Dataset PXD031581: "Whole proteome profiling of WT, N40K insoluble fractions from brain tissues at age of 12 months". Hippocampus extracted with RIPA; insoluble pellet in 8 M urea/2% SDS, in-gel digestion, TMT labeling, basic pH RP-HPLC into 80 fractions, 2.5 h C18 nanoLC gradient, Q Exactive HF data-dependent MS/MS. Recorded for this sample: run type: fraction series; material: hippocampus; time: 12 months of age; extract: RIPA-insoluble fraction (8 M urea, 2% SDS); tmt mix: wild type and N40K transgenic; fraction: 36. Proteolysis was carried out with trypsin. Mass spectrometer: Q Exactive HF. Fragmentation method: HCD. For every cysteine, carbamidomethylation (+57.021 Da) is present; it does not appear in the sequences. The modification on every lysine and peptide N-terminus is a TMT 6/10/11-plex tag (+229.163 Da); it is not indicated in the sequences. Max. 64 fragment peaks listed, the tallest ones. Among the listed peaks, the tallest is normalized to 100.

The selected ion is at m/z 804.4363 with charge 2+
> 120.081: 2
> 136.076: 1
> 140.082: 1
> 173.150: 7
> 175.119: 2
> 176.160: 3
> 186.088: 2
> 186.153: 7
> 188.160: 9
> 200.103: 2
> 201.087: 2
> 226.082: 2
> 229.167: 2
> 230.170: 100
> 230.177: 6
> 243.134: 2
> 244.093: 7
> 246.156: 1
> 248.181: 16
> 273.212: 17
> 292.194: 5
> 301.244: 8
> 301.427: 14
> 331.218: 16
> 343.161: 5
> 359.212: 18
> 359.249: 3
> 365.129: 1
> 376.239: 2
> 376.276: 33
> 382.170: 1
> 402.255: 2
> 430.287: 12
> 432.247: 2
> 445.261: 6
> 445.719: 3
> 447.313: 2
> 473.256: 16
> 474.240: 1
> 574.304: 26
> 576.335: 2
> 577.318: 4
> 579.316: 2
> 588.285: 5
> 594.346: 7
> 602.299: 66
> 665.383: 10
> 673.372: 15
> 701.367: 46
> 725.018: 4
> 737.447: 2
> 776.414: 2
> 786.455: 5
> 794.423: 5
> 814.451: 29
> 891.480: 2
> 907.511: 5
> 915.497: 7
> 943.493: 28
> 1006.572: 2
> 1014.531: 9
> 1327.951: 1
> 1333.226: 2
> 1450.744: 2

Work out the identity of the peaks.
376.276  y1 +K
594.346  y2 +W(diox)
665.383  y3 +A
794.423  y4 +E
907.511  y5 +L
1006.572  y6 +V
359.212  b1 +E
473.256  b2 +N
602.299  b3 +E
701.367  b4 +V
814.451  b5 +L
943.493  b6 +E
1014.531  b7 +A
359.249  y1-NH3
576.335  y2-H2O
577.318  y2-NH3
776.414  y4-H2O
331.218  a1
445.261  a2
574.304  a3
673.372  a4
786.455  a5
915.497  a6
201.087  int. EA
226.082  int. NE-H2O
243.134  int. LE
244.093  int. NE
343.161  int. NEV
230.170  cleaved tag

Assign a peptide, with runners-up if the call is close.
ENEVLEAW(diox)K - 0.90

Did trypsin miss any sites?
None present.